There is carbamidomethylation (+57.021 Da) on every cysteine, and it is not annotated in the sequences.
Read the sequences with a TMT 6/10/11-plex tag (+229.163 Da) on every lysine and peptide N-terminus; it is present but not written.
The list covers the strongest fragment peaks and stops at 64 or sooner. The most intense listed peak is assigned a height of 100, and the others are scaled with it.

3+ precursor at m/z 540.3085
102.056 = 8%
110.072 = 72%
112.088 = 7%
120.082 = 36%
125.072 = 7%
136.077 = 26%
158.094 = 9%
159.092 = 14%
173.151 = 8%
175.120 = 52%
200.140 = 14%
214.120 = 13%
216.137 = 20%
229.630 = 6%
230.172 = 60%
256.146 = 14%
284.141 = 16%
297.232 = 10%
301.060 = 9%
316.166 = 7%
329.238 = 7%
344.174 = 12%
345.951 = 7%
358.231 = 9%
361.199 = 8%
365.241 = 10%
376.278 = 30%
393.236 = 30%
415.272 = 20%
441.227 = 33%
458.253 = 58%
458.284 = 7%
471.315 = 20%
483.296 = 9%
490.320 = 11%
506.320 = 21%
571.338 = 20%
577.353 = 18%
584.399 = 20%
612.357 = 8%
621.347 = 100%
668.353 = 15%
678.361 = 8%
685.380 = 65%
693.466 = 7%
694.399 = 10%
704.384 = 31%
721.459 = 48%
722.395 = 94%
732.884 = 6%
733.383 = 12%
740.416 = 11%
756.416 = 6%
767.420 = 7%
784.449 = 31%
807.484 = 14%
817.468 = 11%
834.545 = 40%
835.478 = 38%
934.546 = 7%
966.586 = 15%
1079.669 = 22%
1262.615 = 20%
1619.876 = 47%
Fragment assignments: 175.120 = y1 +R; 361.199 = y2 +W; 458.253 = y3 +P; 229.630 = y3^2; 571.338 = y4 +L; 685.380 = y5 +N; 784.449 = y6 +V; 393.236 = b1 +Y; 506.320 = b2 +I; 621.347 = b3 +D; 722.395 = b4 +T; 835.478 = b5 +L; 934.546 = b6 +V; 158.094 = y1-NH3; 344.174 = y2-NH3; 441.227 = y3-NH3; 668.353 = y5-NH3; 767.420 = y6-NH3; 704.384 = b4-H2O; 817.468 = b5-H2O; 365.241 = a1; 694.399 = a4; 807.484 = a5; 214.120 = int. VN; 256.146 = int. PW-CO; 284.141 = int. PW; 112.088 = R-NH3 immonium; 136.077 = Y immonium; 159.092 = W immonium; 230.172 = cleaved tag
Plausible peptides:
1. YIDTLVNLPWR - 99%
Chemical formula: C74[13C]4H120N17[15N]O19
Calculated mass: 1617.9082 Da
Precursor error: -2.8 ppm
Backbone bonds with an ion: 10 of 10
Source protein: Lon protease (lon, Q0KBK2)
Neutral mass: 1617.904 Da
Specificity: one end was not made by the enzyme

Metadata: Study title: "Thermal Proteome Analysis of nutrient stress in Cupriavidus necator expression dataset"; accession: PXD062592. Species of origin: Cupriavidus necator H16. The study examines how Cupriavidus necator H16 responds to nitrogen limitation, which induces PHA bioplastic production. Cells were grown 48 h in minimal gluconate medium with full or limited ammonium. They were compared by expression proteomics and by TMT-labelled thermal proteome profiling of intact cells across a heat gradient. Conditions of this sample: strain: H16; material: cells. Peptides were generated by digestion with trypsin. The instrument in this experiment was Q Exactive. Fragment m/z values are singly charged equivalents where a charge could be assigned, and as recorded otherwise.